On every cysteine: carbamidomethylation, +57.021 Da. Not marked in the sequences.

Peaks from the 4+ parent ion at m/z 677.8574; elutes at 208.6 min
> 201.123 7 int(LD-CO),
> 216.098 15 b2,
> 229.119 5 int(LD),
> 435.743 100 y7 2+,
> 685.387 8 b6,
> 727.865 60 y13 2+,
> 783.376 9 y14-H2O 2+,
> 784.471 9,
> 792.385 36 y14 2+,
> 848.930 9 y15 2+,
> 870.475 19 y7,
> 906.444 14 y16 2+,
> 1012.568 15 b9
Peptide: TNLDKLVIDLETN[Ammonia-loss]GTLDPEEAIRR
ID confidence: unlikely

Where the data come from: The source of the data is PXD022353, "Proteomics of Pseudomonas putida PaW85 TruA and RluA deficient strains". The sample is from Pseudomonas putida KT2440. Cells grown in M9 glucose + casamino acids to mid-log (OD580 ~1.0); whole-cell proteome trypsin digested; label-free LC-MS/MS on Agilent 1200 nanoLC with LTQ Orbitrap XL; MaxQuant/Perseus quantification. The protease used was trypsin. MS/MS acquired on LTQ Orbitrap XL.